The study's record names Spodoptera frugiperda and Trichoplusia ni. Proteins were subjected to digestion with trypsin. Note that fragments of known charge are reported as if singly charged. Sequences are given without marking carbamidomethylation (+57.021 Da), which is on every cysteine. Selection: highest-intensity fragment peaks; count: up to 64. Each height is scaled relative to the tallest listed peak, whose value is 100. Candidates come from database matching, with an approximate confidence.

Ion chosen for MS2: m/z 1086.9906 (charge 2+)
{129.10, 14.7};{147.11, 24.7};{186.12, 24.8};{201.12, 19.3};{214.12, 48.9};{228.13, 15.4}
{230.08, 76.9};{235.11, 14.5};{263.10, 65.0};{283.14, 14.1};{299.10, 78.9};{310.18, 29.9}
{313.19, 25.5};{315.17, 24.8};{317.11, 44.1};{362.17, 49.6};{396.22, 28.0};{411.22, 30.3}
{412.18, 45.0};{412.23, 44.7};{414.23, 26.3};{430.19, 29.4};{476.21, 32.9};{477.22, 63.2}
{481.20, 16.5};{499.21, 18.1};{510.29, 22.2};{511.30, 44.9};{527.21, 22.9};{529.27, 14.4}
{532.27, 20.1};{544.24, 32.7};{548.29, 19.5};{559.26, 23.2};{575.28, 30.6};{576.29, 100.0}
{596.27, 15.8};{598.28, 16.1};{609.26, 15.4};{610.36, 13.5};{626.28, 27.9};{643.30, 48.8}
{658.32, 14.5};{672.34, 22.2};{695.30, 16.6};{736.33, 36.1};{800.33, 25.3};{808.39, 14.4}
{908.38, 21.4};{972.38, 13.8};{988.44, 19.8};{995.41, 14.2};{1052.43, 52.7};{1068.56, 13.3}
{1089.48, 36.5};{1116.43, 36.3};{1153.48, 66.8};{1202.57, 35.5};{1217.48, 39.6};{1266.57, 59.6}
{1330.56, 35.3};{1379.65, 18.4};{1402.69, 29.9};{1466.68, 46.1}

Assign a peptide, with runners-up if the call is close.
NDSLNVSIITGSGDGM[+15.9949]M[+15.9949]NTSK (0.99)

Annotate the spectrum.
129.10 → y1-H2O
147.11 → y1
230.08 → b2
299.10 → b3-H2O
315.17 → internal SLN
317.11 → b3
412.18 → b4-H2O
414.23 → internal SLNV
430.19 → b4
527.21 → b5-NH3
532.27 → y5-CH4SO
544.24 → b5
596.27 → y5
626.28 → b6-NH3
643.30 → b6
736.33 → y7-CH4SO
800.33 → y7
908.38 → y9-CH4SO
972.38 → y9
995.41 → y10-CH4SO
1052.43 → y11-CH4SO
1116.43 → y11
1153.48 → y12-CH4SO
1217.48 → y12
1266.57 → y13-CH4SO
1330.56 → y13
1379.65 → y14-CH4SO
1466.68 → y15-CH4SO